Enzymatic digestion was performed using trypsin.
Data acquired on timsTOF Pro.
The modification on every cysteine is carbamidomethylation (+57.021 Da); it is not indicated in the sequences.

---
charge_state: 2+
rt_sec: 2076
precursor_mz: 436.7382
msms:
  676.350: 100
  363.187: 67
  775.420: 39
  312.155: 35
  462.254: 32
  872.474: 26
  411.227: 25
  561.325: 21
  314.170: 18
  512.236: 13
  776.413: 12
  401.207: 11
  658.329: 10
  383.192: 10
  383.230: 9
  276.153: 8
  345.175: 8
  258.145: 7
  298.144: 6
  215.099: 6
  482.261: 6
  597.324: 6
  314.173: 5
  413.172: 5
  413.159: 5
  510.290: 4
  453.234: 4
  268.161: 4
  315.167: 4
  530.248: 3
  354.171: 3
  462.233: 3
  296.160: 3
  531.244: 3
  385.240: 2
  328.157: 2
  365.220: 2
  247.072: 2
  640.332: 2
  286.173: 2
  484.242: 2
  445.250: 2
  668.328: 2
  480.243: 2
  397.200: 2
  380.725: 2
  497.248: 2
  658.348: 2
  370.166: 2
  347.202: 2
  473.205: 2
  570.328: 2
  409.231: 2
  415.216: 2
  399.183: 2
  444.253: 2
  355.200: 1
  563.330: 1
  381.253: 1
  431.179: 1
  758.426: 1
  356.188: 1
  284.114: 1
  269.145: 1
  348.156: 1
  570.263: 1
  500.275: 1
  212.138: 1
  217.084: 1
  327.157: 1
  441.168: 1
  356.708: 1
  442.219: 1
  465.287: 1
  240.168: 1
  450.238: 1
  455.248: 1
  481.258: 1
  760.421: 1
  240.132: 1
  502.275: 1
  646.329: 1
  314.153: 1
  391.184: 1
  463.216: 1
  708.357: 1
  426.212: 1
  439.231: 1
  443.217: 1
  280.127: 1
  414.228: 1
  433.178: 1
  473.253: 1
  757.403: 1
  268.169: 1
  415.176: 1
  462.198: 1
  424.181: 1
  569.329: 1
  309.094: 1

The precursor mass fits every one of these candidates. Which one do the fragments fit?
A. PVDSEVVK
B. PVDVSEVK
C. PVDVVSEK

C

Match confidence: very strong
Fragment ions:
  217.08 internal SE
  258.15 y2-18
  276.15 y2
  312.16 b3
  314.17 internal VDV
  345.18 y3-18
  363.19 y3
  383.23 a4
  411.23 b4
  415.22 internal VVSE
  462.25 y4
  510.29 b5
  561.33 y5
  569.33 a6
  597.32 b6
  658.35 y6-18
  676.35 y6
  708.36 b7-18
  757.40 y7-18
  775.42 y7
  872.47 precursor